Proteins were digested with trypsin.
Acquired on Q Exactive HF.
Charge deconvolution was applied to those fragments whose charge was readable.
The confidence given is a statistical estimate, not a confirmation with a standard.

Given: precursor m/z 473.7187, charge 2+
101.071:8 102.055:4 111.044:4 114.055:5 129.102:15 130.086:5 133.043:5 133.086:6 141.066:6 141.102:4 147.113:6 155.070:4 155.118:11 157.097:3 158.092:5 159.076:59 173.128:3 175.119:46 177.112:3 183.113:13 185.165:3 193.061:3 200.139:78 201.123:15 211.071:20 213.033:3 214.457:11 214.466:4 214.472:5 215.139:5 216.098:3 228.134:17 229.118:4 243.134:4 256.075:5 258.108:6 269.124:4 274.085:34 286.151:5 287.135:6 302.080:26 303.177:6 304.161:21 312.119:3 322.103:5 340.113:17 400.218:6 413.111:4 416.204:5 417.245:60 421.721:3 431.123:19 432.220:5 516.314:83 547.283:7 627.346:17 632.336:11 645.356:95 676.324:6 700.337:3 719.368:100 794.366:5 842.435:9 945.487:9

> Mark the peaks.
102.055 imm. E
114.055 a(1)
133.043 imm. C(cam)
158.092 y(1)-NH3
175.119 y(1)
201.123 internal-EV-CO
215.139 internal-IE-CO
229.118 internal-EV
243.134 internal-IE
274.085 a(2)
286.151 y(2)-H2O
287.135 y(2)-NH3
302.080 b(2)
304.161 y(2)
400.218 y(3)-NH3
413.111 b(3)-H2O
417.245 y(3)
431.123 b(3)
516.314 y(4)
627.346 y(5)-H2O
645.356 y(5)

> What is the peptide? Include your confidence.
[Delta:H(2)C(2)]-DC[Carbamidomethyl]EVIER
Assignment confidence: good, 90%
Competing matches: n/a

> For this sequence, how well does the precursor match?
We calculate m/z 473.7186, so the error is +0.3 ppm.

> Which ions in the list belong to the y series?
y1, y2, y3, y4 and y5.

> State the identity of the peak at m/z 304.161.
At m/z 304.161: y(2), corresponding to the last 2 residues (ER), charge 1+.

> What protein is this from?
Dynamin-1-like protein (DNM1L, O00429), residues 643 to 649.